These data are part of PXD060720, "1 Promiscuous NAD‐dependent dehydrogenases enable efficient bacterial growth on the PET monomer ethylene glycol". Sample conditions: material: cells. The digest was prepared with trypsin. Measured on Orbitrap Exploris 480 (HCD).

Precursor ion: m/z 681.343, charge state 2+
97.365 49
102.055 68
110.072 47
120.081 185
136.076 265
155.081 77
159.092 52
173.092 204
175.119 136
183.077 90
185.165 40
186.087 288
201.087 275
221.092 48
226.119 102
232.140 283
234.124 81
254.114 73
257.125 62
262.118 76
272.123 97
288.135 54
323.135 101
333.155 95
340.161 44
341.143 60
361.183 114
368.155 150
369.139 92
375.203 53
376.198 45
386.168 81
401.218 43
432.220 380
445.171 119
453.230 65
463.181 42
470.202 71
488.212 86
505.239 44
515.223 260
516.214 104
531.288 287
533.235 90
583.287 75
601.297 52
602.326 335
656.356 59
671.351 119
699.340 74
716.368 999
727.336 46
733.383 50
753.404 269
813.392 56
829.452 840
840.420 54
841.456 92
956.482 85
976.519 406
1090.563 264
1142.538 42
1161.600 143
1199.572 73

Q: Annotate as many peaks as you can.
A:
716.368 → y7
829.452 → y8
976.519 → y9
432.220 → y4
602.326 → y6
186.087 → AN internal
531.288 → y5
232.140 → y2
201.087 → b2
1090.563 → y10
515.223 → b5-H2O
173.092 → a2
120.081 → F immonium
368.155 → b4-H2O
1161.600 → y11
175.119 → y1
361.183 → y3
516.214 → b5-NH3
272.123 → b3
333.155 → ANF internal
369.139 → b4-NH3
183.077 → b2-H2O
533.235 → b5
386.168 → b4
234.124 → NF-CO internal
262.118 → NF internal
699.340 → y7-NH3
254.114 → b3-H2O
102.055 → a1
257.125 → AAN internal
813.392 → b8-H2O
375.203 → NFL internal
505.239 → a5

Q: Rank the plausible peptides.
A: EAANFLNAVAEGR
Estimated probability: 0.99

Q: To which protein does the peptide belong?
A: Heat-inducible transcription repressor HrcA (hrcA, A1AXY2), residues 183 to 195.

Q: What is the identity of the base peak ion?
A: m/z 716.368 corresponds to y7, i.e. the last 7 residues (NAVAEGR), charge 1+.

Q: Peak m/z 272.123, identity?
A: mz=272.123; ion=b3; description=the first 3 residues (EAA), charge 1+

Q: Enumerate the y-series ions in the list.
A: y1, y2, y3, y4, y5, y6, y7, y8, y9, y10 and y11.